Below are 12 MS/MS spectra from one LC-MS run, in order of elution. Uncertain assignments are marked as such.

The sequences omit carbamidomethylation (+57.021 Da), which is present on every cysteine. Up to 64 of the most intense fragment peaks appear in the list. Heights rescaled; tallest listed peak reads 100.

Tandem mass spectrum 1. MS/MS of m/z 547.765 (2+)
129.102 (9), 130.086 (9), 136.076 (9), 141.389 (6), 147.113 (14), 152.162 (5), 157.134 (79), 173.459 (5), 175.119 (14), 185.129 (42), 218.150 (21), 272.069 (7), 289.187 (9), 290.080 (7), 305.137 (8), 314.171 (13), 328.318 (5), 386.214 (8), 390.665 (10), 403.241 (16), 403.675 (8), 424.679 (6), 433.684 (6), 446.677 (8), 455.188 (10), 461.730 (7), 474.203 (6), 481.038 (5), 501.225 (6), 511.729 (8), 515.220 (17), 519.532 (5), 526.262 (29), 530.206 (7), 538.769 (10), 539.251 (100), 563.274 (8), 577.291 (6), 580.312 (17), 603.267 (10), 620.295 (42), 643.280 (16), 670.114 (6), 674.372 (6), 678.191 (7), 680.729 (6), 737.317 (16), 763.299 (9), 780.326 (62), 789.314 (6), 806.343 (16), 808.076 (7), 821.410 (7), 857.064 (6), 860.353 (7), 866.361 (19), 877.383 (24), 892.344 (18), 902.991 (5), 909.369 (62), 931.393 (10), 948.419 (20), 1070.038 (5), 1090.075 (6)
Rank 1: [Carbamyl]-RAEDAGYAAK 0.70
Observed mass: 1093.515 Da
Fragment ions: 129.102 -> y1-H2O, 130.086 -> y1-NH3, 136.076 -> imm. Y, 147.113 -> y1, 218.150 -> y2, 289.187 -> y3, 403.675 -> b7^2+, 515.220 -> b4, 539.251 -> p-NH3^2+, 580.312 -> y6, 643.280 -> b6, 789.314 -> b7-NH3, 806.343 -> b7, 860.353 -> b8-NH3, 877.383 -> b8, 931.393 -> b9-NH3, 948.419 -> b9

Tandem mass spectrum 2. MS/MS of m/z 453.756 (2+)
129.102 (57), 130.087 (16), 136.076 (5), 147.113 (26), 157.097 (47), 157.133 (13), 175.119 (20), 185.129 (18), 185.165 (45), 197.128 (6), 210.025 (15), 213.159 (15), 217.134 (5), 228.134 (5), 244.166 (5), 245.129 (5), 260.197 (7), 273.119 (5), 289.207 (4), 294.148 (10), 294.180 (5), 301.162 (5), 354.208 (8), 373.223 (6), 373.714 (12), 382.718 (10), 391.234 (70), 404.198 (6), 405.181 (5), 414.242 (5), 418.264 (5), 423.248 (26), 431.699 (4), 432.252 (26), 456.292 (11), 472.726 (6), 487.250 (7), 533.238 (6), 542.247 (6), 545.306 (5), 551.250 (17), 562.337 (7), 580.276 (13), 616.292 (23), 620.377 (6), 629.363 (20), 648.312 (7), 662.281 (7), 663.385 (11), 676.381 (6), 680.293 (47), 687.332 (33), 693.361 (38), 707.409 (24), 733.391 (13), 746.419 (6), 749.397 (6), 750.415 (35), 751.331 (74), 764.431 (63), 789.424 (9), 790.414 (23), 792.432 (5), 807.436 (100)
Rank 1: VGSTK[Carbamyl]PFK 0.85; or [Carbamyl]-VGSTKPFK 0.05
The fragments leave the site open.
Formula: C41H67N11O12 | Calculated monoisotopic mass: 905.4971 Da | Intensity explained: 37% | Bonds covered: 7 of 7 | Protein: Peptide ABC transporter, periplasmic peptide-binding protein (cbdbA1463, A0A916P006) | Observed mass: 905.497 Da
Fragment ions under the best match: 129.102 -> a2, 130.087 -> y1-NH3, 147.113 -> y1, 157.097 -> b2, 294.180 -> y2, 373.223 -> y3-H2O, 391.234 -> y3, 545.306 -> y4-NH3, 562.337 -> y4, 663.385 -> y5, 733.391 -> y6-NH3, 750.415 -> y6, 789.424 -> y7-H2O, 790.414 -> y7-NH3, 807.436 -> y7

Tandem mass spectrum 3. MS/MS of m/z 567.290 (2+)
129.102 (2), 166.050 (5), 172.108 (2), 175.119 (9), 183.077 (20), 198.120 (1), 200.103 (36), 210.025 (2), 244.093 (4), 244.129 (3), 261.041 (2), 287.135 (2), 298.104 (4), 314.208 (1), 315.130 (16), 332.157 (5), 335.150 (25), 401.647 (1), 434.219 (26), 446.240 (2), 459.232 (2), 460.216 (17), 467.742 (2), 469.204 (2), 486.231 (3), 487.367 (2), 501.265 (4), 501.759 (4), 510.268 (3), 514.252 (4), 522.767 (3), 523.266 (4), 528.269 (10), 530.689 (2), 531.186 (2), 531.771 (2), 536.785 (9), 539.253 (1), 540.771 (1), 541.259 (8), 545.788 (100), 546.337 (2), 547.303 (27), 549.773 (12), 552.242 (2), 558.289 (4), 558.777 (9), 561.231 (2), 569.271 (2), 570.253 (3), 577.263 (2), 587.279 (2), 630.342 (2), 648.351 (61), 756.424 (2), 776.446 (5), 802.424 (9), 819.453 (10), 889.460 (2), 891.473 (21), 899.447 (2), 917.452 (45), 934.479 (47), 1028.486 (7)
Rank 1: AQDK[Carbamyl]TLVCR 0.90
Formula: C45H80N16O16S | Calculated monoisotopic mass: 1132.5659 Da | Intensity explained: 61% | Bonds covered: 8 of 8 | Protein: Zinc-binding protein (cbdbB12, A0A916KLV4) | Observed mass: 1132.565 Da
Fragment ions: 172.108 -> a2, 175.119 -> y1, 183.077 -> b2-NH3, 200.103 -> b2, 244.093 -> internal-QD, 287.135 -> a3, 298.104 -> b3-NH3, 314.208 -> internal-TLV, 315.130 -> b3, 335.150 -> y2, 434.219 -> y3, 459.232 -> y7-NH3^2+, 467.742 -> y7^2+, 469.204 -> b4-NH3, 486.231 -> b4, 501.265 -> internal-DK[Carbamyl]TL, 522.767 -> y8-H2O^2+, 523.266 -> y8-H2O^2+ M+1, 531.771 -> y8^2+, 547.303 -> y4, 558.289 -> p-H2O^2+, 558.777 -> p-NH3^2+, 569.271 -> b5-H2O, 570.253 -> b5-NH3, 587.279 -> b5, 630.342 -> y5-H2O, 648.351 -> y5, 802.424 -> y6-NH3, 819.453 -> y6, 917.452 -> y7-NH3, 934.479 -> y7

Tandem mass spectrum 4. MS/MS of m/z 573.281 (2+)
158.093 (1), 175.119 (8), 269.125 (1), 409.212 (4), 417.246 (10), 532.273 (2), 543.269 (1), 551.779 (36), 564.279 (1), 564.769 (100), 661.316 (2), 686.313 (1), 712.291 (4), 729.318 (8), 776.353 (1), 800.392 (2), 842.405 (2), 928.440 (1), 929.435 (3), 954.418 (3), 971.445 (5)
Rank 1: [Carbamyl]-GVEREDIER 0.85
Formula: C45H76N16O19 | Calculated monoisotopic mass: 1144.5473 Da | Intensity explained: 79% | Bonds covered: 6 of 8 | Protein: Elongation factor Tu (tuf, Q3ZXX3) | Observed mass: 1144.547 Da
Fragment ions: 158.093 -> y1-NH3, 175.119 -> y1, 409.212 -> y6^2+, 417.246 -> y3, 532.273 -> y4, 564.279 -> p-H2O^2+, 564.769 -> p-NH3^2+, 661.316 -> y5, 712.291 -> b6-NH3, 729.318 -> b6, 800.392 -> y6-NH3, 842.405 -> b7, 929.435 -> y7-NH3, 954.418 -> b8-NH3, 971.445 -> b8

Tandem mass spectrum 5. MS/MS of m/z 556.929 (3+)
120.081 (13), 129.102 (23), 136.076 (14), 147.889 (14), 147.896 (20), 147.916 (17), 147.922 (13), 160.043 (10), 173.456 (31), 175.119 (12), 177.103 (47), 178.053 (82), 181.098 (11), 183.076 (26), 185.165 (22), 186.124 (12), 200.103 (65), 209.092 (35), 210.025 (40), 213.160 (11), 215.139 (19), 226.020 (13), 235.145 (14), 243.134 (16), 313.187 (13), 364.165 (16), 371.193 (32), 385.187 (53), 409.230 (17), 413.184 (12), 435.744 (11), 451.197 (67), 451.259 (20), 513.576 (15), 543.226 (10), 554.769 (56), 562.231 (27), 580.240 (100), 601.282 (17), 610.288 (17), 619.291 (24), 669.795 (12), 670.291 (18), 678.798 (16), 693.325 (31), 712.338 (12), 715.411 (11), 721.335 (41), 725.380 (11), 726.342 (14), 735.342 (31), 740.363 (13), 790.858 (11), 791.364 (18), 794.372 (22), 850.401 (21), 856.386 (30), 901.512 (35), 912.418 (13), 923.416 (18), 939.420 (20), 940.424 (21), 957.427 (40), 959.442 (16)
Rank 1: EPGFEGKETIESGCK isolated at M+1 0.90
Formula: C70H110N18O27S | Calculated monoisotopic mass: 1666.7509 Da | Intensity explained: 38% | Bonds covered: 10 of 14 | Protein: Dihydroorotase (pyrC, A0A916KMT4) | Observed mass: 1667.765 Da (M+1 peak)
Fragment ions: 120.081 -> imm. F, 129.102 -> y1-H2O, 209.092 -> b2-H2O, 364.165 -> y3, 413.184 -> b4-H2O, 451.197 -> y4, 513.576 -> y14^3+, 554.769 -> y10^2+, 562.231 -> y5-H2O, 580.240 -> y5, 610.288 -> y11-H2O^2+, 619.291 -> y11^2+, 693.325 -> y6, 721.335 -> y13^2+, 794.372 -> y7, 856.386 -> b8-H2O, 923.416 -> y8, 957.427 -> b9-H2O

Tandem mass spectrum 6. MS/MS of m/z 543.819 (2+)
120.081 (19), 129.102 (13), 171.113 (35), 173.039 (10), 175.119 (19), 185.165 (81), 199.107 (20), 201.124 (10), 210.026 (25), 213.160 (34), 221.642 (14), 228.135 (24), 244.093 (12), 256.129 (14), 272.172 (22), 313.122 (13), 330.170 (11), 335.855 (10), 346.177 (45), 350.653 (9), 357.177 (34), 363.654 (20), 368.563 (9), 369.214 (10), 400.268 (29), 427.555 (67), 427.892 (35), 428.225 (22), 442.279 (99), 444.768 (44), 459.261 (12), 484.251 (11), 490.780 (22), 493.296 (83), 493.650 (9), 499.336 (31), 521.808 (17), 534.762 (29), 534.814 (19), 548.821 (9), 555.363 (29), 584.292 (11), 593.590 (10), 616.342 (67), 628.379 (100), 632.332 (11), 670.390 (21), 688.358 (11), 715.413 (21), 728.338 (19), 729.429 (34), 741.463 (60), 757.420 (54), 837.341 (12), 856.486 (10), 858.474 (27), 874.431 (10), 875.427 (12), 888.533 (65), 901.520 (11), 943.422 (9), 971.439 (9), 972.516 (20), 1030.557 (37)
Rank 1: TPFIEVKPR 0.99
Formula: C51H83N13O13 | Calculated monoisotopic mass: 1085.6233 Da | Intensity explained: 35% | Bonds covered: 8 of 8 | Protein: Small ribosomal subunit protein uS7 (rpsG, Q3ZZM7) | Observed mass: 1085.623 Da | Specificity: one end was not made by the enzyme
Fragment ions: 120.081 -> imm. F, 171.113 -> a2, 175.119 -> y1, 199.107 -> b2, 272.172 -> y2, 346.177 -> b3, 400.268 -> y3, 444.768 -> y7^2+, 459.261 -> b4, 493.296 -> y8^2+, 499.336 -> y4, 534.814 -> p-H2O^2+, 628.379 -> y5, 741.463 -> y6, 888.533 -> y7

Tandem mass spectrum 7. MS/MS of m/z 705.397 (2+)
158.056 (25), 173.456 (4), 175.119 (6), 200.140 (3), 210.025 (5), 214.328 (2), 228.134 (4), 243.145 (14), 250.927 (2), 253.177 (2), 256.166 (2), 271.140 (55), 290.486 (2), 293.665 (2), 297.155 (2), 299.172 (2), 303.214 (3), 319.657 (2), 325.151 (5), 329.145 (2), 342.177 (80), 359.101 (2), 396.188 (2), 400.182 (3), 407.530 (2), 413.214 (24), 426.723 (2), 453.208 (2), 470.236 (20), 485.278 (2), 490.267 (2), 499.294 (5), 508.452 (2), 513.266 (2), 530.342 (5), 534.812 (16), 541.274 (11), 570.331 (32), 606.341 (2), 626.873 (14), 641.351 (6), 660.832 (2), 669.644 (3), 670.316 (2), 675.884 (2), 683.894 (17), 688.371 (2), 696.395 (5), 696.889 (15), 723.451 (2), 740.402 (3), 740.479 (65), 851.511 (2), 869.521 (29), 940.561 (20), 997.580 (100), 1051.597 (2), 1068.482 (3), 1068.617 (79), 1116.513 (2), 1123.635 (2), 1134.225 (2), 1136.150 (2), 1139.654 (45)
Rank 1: [Carbamyl]-NIAAGAEPINLKR 0.85
Formula: C60H104N20O19 | Calculated monoisotopic mass: 1408.7787 Da | Intensity explained: 89% | Bonds covered: 10 of 12 | Protein: Chaperonin GroEL (groEL, Q3ZYW8) | Observed mass: 1408.779 Da
Fragment ions: 158.056 -> b1, 175.119 -> y1, 200.140 -> internal-IN-CO, 228.134 -> internal-IN, 243.145 -> a2, 256.166 -> internal-IAA, 271.140 -> b2, 303.214 -> y2, 325.151 -> b3-NH3, 329.145 -> internal-AGAE, 342.177 -> b3, 396.188 -> b4-NH3, 413.214 -> b4, 453.208 -> b5-NH3, 470.236 -> b5, 499.294 -> y9^2+, 530.342 -> y4, 534.812 -> y10^2+, 541.274 -> b6, 570.331 -> y11^2+, 626.873 -> y12^2+, 670.316 -> b7, 696.395 -> p-H2O^2+, 696.889 -> p-NH3^2+, 723.451 -> y6-NH3, 740.479 -> y6, 851.511 -> y7-H2O, 869.521 -> y7, 940.561 -> y8, 997.580 -> y9, 1051.597 -> y10-NH3, 1068.617 -> y10, 1139.654 -> y11

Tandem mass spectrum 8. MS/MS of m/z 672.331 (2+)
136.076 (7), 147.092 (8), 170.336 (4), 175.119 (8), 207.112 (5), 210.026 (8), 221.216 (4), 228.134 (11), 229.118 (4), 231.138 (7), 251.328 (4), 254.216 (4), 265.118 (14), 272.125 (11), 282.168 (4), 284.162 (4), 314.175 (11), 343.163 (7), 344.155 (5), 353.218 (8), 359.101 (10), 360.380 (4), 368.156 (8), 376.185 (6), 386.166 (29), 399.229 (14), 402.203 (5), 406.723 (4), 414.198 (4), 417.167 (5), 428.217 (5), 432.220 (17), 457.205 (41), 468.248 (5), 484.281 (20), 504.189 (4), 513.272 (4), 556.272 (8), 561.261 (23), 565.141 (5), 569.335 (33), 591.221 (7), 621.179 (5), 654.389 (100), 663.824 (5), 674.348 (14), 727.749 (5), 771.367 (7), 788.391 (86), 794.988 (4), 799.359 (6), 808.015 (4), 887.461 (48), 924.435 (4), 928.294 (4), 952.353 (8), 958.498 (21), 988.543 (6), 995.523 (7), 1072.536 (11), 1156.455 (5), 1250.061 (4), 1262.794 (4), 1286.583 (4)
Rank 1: [Carbamyl]-DLNAVNIEGAER 0.85
Formula: C54H90N18O22 | Calculated monoisotopic mass: 1342.6477 Da | Intensity explained: 46% | Bonds covered: 8 of 11 | Protein: Large ribosomal subunit protein uL11 (rplK, Q3ZXX7) | Observed mass: 1342.647 Da
Fragment ions: 175.119 -> y1, 228.134 -> internal-LN, 272.125 -> b2, 368.156 -> b3-H2O, 386.166 -> b3, 414.198 -> internal-NIEG, 432.220 -> y4, 457.205 -> b4, 556.272 -> b5, 561.261 -> y5, 663.824 -> p-NH3^2+, 674.348 -> y6, 771.367 -> y7-NH3, 788.391 -> y7, 887.461 -> y8, 958.498 -> y9, 1072.536 -> y10

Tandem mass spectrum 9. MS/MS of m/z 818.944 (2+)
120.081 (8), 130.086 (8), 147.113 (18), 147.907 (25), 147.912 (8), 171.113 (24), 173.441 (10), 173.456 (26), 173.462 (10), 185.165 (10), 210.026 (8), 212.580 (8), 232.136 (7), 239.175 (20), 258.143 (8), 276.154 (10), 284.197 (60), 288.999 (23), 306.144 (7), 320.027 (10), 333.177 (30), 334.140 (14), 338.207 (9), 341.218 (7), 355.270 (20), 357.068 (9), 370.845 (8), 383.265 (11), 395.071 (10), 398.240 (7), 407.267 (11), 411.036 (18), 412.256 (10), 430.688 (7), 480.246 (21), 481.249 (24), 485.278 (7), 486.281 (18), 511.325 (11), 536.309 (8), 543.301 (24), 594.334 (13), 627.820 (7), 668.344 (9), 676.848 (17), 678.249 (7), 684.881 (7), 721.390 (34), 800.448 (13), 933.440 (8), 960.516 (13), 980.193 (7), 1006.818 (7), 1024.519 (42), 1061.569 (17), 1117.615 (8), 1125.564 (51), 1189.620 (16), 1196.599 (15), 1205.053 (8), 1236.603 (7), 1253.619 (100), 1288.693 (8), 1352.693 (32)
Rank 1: VAIVGATGM[Oxidation]VGQEFIK isolated at M+1 0.99
Formula: C73H122N18O22S | Calculated monoisotopic mass: 1634.8702 Da | Intensity explained: 52% | Bonds covered: 10 of 15 | Protein: Aspartate-semialdehyde dehydrogenase (asd, A0A916KMJ8) | Observed mass: 1635.873 Da (M+1 peak)
Fragment ions: 120.081 -> imm. F, 130.086 -> y1-NH3, 147.113 -> y1, 171.113 -> b2, 284.197 -> b3, 341.218 -> internal-AIVG, 355.270 -> a4, 383.265 -> b4, 407.267 -> y3, 511.325 -> b6, 536.309 -> y4, 676.848 -> y13^2+, 721.390 -> y6, 960.516 -> y9-CH4SO, 1024.519 -> y9, 1061.569 -> y10-CH4SO, 1125.564 -> y10, 1189.620 -> y12-CH4SO, 1196.599 -> y11, 1236.603 -> y12-NH3, 1253.619 -> y12, 1288.693 -> y13-CH4SO, 1352.693 -> y13

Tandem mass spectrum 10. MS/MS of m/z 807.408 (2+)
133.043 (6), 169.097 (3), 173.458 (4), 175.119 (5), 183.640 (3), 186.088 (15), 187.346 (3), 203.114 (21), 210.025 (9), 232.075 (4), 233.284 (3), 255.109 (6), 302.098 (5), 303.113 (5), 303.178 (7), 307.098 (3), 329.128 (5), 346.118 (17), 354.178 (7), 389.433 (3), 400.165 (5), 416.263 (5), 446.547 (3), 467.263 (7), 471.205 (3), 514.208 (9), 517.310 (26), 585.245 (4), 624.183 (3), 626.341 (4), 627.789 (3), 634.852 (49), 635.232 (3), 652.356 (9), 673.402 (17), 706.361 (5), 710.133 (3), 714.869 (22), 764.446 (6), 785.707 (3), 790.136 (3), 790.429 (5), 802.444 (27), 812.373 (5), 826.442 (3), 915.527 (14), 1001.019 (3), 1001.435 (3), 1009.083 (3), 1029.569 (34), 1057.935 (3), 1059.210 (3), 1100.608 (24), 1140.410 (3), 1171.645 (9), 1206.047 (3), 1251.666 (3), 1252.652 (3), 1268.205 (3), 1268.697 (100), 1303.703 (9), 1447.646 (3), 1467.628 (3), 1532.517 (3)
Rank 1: [Carbamyl]-AACPAANIEGVTLQR 0.85
Formula: C66H112N22O23S | Calculated monoisotopic mass: 1612.7991 Da | Intensity explained: 74% | Bonds covered: 12 of 14 | Protein: Acetyl-CoA synthetase (cbdbA1077, A0A916KMQ7) | Observed mass: 1612.801 Da
Fragment ions: 133.043 -> imm. C(cam), 169.097 -> internal-PA, 175.119 -> y1, 186.088 -> b2, 232.075 -> internal-AC, 303.178 -> y2, 329.128 -> internal-ACP, 346.118 -> b3, 354.178 -> internal-PAAN, 400.165 -> internal-ACPA, 416.263 -> y3, 467.263 -> internal-PAANI, 514.208 -> b5, 517.310 -> y4, 585.245 -> b6, 626.341 -> y12-NH3^2+, 634.852 -> y12^2+, 673.402 -> y6, 706.361 -> y13-NH3^2+, 714.869 -> y13^2+, 802.444 -> y7, 812.373 -> b8, 915.527 -> y8, 1029.569 -> y9, 1100.608 -> y10, 1171.645 -> y11, 1251.666 -> y12-NH3, 1268.697 -> y12

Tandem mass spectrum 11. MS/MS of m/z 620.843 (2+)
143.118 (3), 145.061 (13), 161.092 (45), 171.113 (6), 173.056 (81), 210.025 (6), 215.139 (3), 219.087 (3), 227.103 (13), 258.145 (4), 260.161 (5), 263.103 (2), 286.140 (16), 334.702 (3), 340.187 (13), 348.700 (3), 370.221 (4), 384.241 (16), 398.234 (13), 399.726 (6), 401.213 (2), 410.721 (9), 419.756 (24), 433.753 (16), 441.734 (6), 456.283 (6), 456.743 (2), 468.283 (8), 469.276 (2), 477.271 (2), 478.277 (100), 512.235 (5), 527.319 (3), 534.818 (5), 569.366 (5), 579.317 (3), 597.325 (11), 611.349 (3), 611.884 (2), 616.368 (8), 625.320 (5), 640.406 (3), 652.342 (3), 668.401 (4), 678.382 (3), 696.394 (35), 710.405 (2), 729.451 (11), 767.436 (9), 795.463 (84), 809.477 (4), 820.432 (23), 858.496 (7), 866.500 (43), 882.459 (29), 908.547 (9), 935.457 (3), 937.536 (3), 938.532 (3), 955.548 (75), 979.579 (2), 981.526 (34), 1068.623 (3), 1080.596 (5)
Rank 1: [Carbamyl]-EIPEIKEVVAA 0.90
Formula: C55H93N13O19 | Calculated monoisotopic mass: 1239.6711 Da | Intensity explained: 63% | Bonds covered: 8 of 10 | Protein: NifU protein, homolog (cbdbA1730, A0A916NWB4) | Observed mass: 1239.671 Da
Fragment ions: 143.118 -> internal-VA-CO, 145.061 -> a1, 161.092 -> y2, 171.113 -> internal-VA, 173.056 -> b1, 227.103 -> internal-PE, 258.145 -> a2, 260.161 -> y3, 286.140 -> b2, 340.187 -> internal-IPE, 441.734 -> b7^2+, 456.283 -> internal-KEVV, 468.283 -> internal-PEIK, 469.276 -> y9-H2O^2+, 478.277 -> y9^2+, 512.235 -> b4, 534.818 -> y10^2+, 597.325 -> a5, 616.368 -> y6, 625.320 -> b5, 696.394 -> internal-PEIKEV, 729.451 -> y7, 858.496 -> y8, 882.459 -> b7, 937.536 -> y9-H2O, 955.548 -> y9, 981.526 -> b8, 1068.623 -> y10, 1080.596 -> b9

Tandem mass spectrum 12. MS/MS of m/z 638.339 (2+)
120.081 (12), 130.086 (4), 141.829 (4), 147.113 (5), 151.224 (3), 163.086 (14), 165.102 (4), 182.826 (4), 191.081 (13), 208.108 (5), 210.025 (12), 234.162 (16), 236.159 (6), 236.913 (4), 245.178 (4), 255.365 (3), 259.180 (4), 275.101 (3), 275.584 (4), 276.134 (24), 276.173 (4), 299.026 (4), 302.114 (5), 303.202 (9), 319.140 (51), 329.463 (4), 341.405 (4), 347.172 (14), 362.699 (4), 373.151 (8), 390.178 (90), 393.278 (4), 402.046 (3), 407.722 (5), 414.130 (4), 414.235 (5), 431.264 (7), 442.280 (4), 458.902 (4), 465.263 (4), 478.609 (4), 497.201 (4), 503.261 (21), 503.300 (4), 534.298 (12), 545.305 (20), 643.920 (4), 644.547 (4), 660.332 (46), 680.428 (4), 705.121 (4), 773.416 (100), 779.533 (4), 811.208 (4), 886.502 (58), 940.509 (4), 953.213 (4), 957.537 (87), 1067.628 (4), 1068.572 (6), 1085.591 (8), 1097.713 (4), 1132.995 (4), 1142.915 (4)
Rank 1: [Carbamyl]-FQAILDNQGVK 0.85
Formula: C56H90N16O18 | Calculated monoisotopic mass: 1274.6619 Da | Intensity explained: 73% | Bonds covered: 9 of 10 | Protein: Protein GrpE (grpE, A0A916KN20) | Observed mass: 1274.663 Da
Fragment ions: 120.081 -> imm. F, 130.086 -> y1-NH3, 147.113 -> y1, 163.086 -> a1, 191.081 -> b1, 302.114 -> b2-NH3, 303.202 -> y3, 319.140 -> b2, 373.151 -> b3-NH3, 390.178 -> b3, 414.235 -> y4-NH3, 431.264 -> y4, 503.261 -> b4, 534.298 -> y10-H2O^2+, 545.305 -> y5, 660.332 -> y6, 773.416 -> y7, 886.502 -> y8, 940.509 -> y9-NH3, 957.537 -> y9, 1068.572 -> y10-NH3, 1085.591 -> y10

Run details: Taxonomy: Dehalococcoides mccartyi CBDB1. The study examines how the proteome and the lysine acetylome of the organohalide-respiring bacterium Dehalococcoides mccartyi strain CBDB1 change across growth phases when it grows on 1,2,3-trichlorobenzene. Triplicate cultures were harvested in exponential and stationary phase. A second experiment also covered the inoculum and a control culture without electron acceptor, alongside transcript quantification of reductive dehalogenase genes. Urea lysis with freeze/thaw and sonication, DTT/IAA, trypsin digestion, C18 desalting; acetyl-lysine peptides enriched with PTMScan antibody beads; nanoLC C18 100 min gradient, Orbitrap Fusion or Q Exactive HF, HCD data-dependent acquisition. Conditions of this sample: strain: CBDB1; material: cells; medium: carbonate-buffered synthetic medium with acetate, hydrogen and 1,2,3-trichlorobenzene. Protein cleavage by trypsin.